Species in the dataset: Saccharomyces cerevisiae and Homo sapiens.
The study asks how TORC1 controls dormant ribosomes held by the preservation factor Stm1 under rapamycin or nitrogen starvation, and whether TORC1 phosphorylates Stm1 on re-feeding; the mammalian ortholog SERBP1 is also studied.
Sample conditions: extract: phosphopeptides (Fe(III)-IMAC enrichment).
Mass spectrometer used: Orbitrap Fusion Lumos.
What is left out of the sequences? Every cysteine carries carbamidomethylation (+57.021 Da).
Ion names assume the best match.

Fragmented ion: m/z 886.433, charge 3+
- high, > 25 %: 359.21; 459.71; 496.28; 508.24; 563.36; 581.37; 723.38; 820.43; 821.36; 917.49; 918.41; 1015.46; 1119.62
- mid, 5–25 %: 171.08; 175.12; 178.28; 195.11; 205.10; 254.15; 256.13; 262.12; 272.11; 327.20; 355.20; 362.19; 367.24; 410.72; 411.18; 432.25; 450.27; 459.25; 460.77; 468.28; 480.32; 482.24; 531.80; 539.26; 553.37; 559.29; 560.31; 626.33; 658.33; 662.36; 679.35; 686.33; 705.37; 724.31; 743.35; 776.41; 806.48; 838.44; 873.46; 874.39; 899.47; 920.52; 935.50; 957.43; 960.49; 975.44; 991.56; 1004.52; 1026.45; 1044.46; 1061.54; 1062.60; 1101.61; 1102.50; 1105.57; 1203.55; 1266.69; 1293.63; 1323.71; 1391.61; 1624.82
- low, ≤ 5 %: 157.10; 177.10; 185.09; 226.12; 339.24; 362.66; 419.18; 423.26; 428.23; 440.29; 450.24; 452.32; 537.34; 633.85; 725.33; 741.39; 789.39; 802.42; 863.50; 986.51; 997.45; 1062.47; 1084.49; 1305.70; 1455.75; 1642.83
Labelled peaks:
157.10 → internal GV
175.12 → y1
177.10 → internal GF-CO
185.09 → internal SP
195.11 → internal PP
205.10 → internal GF
226.12 → internal PGA
254.15 → internal PGV
256.13 → b3
262.12 → internal GFG
327.20 → a4
355.20 → b4
359.21 → y3
362.19 → y7-H3PO4^2
362.66 → y6^2
367.24 → internal PGVL
410.72 → y8-H3PO4^2
411.18 → y7^2
428.23 → y4-H3PO4
440.29 → a5
450.27 → b5-H2O
459.25 → y9-H3PO4^2
459.71 → y8^2
468.28 → b5
480.32 → internal PGVLL
508.24 → y9^2
553.37 → a6
563.36 → b6-H2O
581.37 → b6
626.33 → y6-H3PO4
723.38 → y7-H3PO4
724.31 → y6
806.48 → b9
820.43 → y8-H3PO4
821.36 → y7
863.50 → b10
917.49 → y9-H3PO4
918.41 → y8
920.52 → b11
991.56 → b12
997.45 → y9-H2O
1004.52 → y10-H3PO4
1015.46 → y9
1062.60 → b13
1084.49 → y10-H2O
1101.61 → b14-H2O
1102.50 → y10
1105.57 → y11-H3PO4
1119.62 → b14
1203.55 → y11
1266.69 → b15
1293.63 → y13-H3PO4
1305.70 → b16-H2O
1323.71 → b16
1391.61 → y13
1624.82 → b19-H2O
1642.83 → b19
ID: TPGVLLPGAGGAAGFGMTSPPPPTS[Phospho]PSR
How sure: very likely
Alternative assignments: PTGVLLPGAGGAAGFGMTSPPPPTS[Phospho]PSR (long shot)
The order of two neighbouring residues is in doubt.
Chemical formula: C114H182N31O38PS
Calculated mass: 2656.2720 Da
Matched intensity: 75%
Bonds covered: 20 of 27
Precursor neutral mass: 2656.277 Da
Stretches of unproven order: T1-G3, P7-A9, P23-S25, P26-S27